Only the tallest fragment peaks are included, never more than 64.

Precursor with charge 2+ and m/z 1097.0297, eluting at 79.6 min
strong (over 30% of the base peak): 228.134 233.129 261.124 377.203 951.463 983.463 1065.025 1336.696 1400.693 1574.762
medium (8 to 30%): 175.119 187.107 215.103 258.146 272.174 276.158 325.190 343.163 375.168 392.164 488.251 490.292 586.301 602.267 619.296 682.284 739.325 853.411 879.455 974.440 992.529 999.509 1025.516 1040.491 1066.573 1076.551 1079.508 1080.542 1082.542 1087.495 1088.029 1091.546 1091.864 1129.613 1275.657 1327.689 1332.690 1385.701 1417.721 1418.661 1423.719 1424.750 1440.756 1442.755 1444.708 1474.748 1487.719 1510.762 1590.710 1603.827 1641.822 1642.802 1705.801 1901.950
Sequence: INPYMSSPC(pam)HIEM(ox)ILTEK
Chance of being right: 99%
Formula: C95H153N23O30S3; Species: Homo sapiens; Precursor neutral mass: 2192.045 Da; Order not shown by the fragments: P8-C9, E12-I14, E17-K18
Fragment ions:
y16(2+)	983.46
y16-CH4SO(2+)	951.46
y11	1400.69
internal PY	261.12
b2	228.13
y3	377.20
y11-CH4SO	1336.70
y13	1574.76
internal PY-CO	233.13
precursor-CH4SO(2+)	1065.03
y12	1487.72
y13-CH4SO	1510.76
y4	490.29
y14	1705.80
y7	879.46
y17(2+)	1040.49
b4	488.25
internal PYM	392.16
precursor-H2O(2+)	1088.03
y2-H2O	258.15
b3	325.19
y2	276.16
b5	619.30
internal NPY	375.17
b5-NH3	602.27
y9	1129.61
y8	992.53
y14(2+)	853.41
y16-H2O(2+)	974.44

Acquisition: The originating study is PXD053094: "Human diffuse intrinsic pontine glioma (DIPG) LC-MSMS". Sample origin: Homo sapiens. Whole-cell lysates of DIPG cells immunoprecipitated with anti-Flag affinity gel, eluates run on SDS-PAGE, Coomassie-stained bands excised, in-gel digested and analysed by LC-MS/MS on a Q Exactive HF; database search against human UniProt at 1% FDR. The sample: material: anti-Flag immunoprecipitate from whole-cell lysate; extract: Flag affinity pull-down, SDS-PAGE gel bands. The proteins had been digested by trypsin. Note that the data were acquired on Q Exactive HF with HCD fragmentation.